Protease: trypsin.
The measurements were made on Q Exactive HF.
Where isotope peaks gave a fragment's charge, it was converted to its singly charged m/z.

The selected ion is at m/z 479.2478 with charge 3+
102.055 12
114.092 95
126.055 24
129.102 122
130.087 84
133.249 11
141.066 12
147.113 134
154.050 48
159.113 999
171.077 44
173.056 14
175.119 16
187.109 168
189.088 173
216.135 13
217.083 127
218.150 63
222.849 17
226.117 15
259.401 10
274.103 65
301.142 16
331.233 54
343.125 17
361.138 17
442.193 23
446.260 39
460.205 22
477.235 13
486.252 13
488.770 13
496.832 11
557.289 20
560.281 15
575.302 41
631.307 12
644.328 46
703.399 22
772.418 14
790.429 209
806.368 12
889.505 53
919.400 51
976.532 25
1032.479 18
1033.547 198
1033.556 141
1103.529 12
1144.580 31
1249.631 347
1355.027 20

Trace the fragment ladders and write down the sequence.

The precursor appears at m/z 479.2478 with charge 3+; its neutral mass is 1434.722 Da.

y series | from C-terminus | start H2O + H+ (19.018):
y1 147.113: +128.095 = K
y2 218.150: +71.037 = A
y3 331.233: +113.083 = L/I
y4 446.260: +115.027 = D
y5 575.302: +129.042 = E
y6 703.399: +128.097 = K
y7 790.429: +87.030 = S
y8 889.505: +99.076 = V
y9 976.532: +87.027 = S
y10 1033.556: +57.024 = G
y12 1249.631: +216.075 = possibly D + T, or E + S
Beyond the last y ion, up to the whole peptide (MH+): 186.10 = possibly W, or S + V

b ladder, starting at 1.007 for a proton, read from the N-terminus:
b2 187.109: +186.102 = possibly S + V
b? 460.205: +273.096 = possibly C(+57.02) + L/I, or S + W

Combined: {186.102}{216.075}GSVSKEDLAK. These steps give only the mass of each gap. Read L as L or I.

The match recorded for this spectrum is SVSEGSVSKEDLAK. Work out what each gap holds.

SV accounts for the 186.102 gap (calc. 186.100).
SE accounts for the 216.075 gap (calc. 216.075).
Calculated mass 1434.720 Da; observed 1434.722 Da.

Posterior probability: 0.99
Peak identities: imm E = 102.055 | y1-H2O = 129.102 | y1-NH3 = 130.087 | y1 = 147.113 | a2 = 159.113 | b2 = 187.109 | internal SE-CO = 189.088 | internal SK = 216.135 | internal SE = 217.083 | y2 = 218.150 | internal SEG = 274.103 | y3 = 331.233 | internal SEGS = 361.138 | b5-H2O = 442.193 | y4 = 446.260 | b5 = 460.205 | y9++ = 488.770 | y5-H2O = 557.289 | y5 = 575.302 | y6 = 703.399 | y7-H2O = 772.418 | y7 = 790.429 | y8 = 889.505 | y9 = 976.532 | y10 = 1033.556 | y11-H2O = 1144.580 | y12 = 1249.631